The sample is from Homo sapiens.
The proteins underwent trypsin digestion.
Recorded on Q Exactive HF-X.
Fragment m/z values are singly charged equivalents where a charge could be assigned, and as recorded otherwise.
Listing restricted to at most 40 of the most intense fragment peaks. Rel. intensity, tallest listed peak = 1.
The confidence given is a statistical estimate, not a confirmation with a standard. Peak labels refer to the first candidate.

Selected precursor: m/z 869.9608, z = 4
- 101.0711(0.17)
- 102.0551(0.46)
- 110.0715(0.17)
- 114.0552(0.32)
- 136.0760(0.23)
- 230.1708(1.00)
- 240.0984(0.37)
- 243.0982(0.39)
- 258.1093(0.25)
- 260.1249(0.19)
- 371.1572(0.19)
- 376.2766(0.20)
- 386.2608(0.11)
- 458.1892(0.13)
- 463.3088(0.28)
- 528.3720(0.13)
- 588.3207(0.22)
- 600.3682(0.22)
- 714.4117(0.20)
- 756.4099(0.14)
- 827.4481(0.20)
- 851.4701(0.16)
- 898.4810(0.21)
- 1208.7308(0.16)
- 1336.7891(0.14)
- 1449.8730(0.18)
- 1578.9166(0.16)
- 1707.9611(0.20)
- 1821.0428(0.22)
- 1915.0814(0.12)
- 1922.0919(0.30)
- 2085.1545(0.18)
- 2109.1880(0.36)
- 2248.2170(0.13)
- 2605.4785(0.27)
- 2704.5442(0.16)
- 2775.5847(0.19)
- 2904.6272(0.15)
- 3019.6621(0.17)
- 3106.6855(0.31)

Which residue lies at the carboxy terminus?
K, that is, lysine.

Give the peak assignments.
{"101.07": "Imm-Q", "102.06": "Imm-E", "110.07": "Imm-H", "114.06": "b1", "136.08": "Imm-Y", "230.17": "tag ion", "240.10": "int. EQ-H2O", "243.10": "b2", "258.11": "int. EQ", "371.16": "b3", "376.28": "y1", "458.19": "b4", "463.31": "y2", "528.37": "int. AVK[TMT6plex]", "600.37": "y3", "714.41": "y4", "851.47": "y5", "1208.73": "y6", "1336.79": "y7", "1449.87": "y8", "1578.92": "y9", "1707.96": "y10", "1821.04": "y11", "1922.09": "y12", "2085.15": "y13", "2248.22": "y14", "2605.48": "y15", "2704.54": "y16", "2775.58": "y17", "2904.63": "y18", "3019.66": "y19", "3106.69": "y20"}

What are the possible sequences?
1. [Acetyl]-AEQSDEAVK[TMT6plex]YYTLEEIQK[TMT6plex]HNHSK[TMT6plex]: confident, 99%

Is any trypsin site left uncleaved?
2: after K9 and K18.

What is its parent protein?
Cytochrome b5 (CYB5A, P00167), residues 2 to 24.